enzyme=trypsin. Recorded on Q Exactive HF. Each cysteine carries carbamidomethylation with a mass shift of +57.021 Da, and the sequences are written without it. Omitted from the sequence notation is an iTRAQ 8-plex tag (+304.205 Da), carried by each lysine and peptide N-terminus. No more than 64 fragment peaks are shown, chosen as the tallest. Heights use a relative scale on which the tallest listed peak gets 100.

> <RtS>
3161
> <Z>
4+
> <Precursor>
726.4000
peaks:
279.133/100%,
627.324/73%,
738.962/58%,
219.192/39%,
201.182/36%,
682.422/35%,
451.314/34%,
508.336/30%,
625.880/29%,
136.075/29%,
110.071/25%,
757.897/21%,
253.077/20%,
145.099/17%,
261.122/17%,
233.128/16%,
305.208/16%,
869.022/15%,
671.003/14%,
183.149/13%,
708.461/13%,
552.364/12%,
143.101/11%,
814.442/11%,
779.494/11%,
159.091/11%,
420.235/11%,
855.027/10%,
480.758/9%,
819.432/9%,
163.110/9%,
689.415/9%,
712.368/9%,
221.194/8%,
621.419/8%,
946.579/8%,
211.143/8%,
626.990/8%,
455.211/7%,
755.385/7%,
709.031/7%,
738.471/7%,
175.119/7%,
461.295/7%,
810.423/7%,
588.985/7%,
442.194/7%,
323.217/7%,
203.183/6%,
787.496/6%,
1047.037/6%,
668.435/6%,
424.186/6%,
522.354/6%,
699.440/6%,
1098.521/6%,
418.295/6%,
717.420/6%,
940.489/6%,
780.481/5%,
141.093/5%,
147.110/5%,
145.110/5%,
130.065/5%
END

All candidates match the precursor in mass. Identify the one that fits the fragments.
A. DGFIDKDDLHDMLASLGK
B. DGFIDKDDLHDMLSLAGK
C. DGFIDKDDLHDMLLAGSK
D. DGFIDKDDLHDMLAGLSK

The answer is A, DGFIDKDDLHDMLASLGK.

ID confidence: 0.99
Fragment ions: 451.314: y1; 508.336: y2; 621.419: y3; 708.461: y4; 779.494: y5; 420.235: b1; 757.897: b8++; 814.442: b9++; 588.985: b10+++; 940.489: b11++; 627.324: b11+++; 671.003: b12+++; 110.071: imm(H)